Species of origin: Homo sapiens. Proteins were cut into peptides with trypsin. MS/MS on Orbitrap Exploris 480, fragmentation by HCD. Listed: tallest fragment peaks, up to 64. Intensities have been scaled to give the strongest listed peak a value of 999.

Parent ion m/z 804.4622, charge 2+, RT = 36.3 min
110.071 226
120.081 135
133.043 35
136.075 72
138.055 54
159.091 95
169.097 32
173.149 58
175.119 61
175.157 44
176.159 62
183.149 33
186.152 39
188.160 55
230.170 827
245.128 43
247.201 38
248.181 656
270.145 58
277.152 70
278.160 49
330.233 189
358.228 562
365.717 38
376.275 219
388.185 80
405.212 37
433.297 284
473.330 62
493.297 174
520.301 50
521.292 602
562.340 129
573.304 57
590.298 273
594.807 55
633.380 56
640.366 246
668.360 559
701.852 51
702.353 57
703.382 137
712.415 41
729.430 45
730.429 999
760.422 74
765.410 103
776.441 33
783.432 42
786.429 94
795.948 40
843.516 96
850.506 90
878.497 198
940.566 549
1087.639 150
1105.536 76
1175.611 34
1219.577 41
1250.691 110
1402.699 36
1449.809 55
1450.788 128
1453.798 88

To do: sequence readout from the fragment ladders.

The precursor has m/z 804.4622 and charge 2+, which gives a neutral mass of 1606.910 Da.

y series | from C-terminus | start H2O + H+ (19.018):
y1 376.275: +357.257 = K(+229.16)
y2 433.297: +57.022 = G
y3 562.340: +129.043 = E
y4 633.380: +71.040 = A
y5 730.429: +97.049 = P
y6 843.516: +113.087 = L/I
y7 940.566: +97.050 = P
y8 1087.639: +147.073 = F
y9 1250.691: +163.052 = Y
The gap from the last y ion to the whole peptide (MH+) is 357.23, which corresponds to Q with the terminal +229.16

b series, read from the N-terminus, beginning at a proton (1.007):
b1 358.228: +357.221 = Q with the terminal +229.16
b2 521.292: +163.064 = Y
b3 668.360: +147.068 = F
b4 765.410: +97.050 = P
b5 878.497: +113.087 = L/I

Peptide match (tmt)-QYFPLPAEGK(tmt); calc. mass 1606.912 Da. The ladders do not distinguish L from I.

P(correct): 0.99
Marked peaks: 120.081 is F immonium, 136.075 is Y immonium, 169.097 is PA internal, 230.170 is tag ion, 245.128 is FP internal, 330.233 is a1+, 358.228 is b1+, 365.717 is y5++, 376.275 is y1+, 433.297 is y2+, 493.297 is a2+, 521.292 is b2+, 562.340 is y3+, 633.380 is y4+, 640.366 is a3+, 668.360 is b3+, 712.415 is y5-H2O+, 730.429 is y5+, 765.410 is b4+, 795.948 is parent-NH3++, 843.516 is y6+, 850.506 is a5+, 878.497 is b5+, 940.566 is y7+, 1087.639 is y8+, 1250.691 is y9+